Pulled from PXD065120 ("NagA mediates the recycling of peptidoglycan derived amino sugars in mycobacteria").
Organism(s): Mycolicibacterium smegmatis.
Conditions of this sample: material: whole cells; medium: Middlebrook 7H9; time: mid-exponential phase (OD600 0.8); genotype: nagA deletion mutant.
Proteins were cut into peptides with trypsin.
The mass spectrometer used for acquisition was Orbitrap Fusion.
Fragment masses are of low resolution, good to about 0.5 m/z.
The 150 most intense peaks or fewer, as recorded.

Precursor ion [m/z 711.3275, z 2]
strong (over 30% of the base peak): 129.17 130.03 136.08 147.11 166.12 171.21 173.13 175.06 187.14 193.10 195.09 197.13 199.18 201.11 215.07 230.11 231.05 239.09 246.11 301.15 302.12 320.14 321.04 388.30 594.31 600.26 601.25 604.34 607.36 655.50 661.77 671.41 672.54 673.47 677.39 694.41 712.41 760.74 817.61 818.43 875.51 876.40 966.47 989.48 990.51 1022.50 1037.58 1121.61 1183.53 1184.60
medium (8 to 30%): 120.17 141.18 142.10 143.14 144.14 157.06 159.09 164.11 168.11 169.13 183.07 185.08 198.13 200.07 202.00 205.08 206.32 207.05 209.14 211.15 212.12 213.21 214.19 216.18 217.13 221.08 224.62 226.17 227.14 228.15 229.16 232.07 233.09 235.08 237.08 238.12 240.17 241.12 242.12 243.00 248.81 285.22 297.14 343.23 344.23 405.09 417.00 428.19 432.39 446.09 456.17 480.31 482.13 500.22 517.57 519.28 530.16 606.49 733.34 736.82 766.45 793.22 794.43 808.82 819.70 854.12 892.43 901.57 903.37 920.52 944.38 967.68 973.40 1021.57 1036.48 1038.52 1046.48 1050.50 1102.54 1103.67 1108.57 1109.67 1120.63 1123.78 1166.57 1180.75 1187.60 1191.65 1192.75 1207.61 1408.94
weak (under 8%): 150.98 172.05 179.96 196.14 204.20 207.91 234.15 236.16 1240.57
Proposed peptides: {"GDM(+15.99)INGFAPDAAAR": "99%"}
Modifications: oxidation on M3 | Monoisotopic mass: 1420.6405 Da | Precursor neutral mass: 1420.640 Da
Ion assignments:
  175.06 y1 +R
  246.11 y2 +A
  388.30 y4 +AA
  600.26 y6 +PD
  671.41 y7 +A
  818.43 y8 +F
  875.51 y9 +G
  989.48 y10 +N
  1102.54 y11 +I
  173.13 b2 +GD
  320.14 b3 +M(+15.99)
  604.34 b6 +ING
  228.15 y2-H2O
  229.16 y2-NH3
  530.16 b5-NH3
  733.34 b7-H2O
  519.28 a5
  120.17 imm(F)
  990.51 y10 M+1
  1103.67 y11 M+1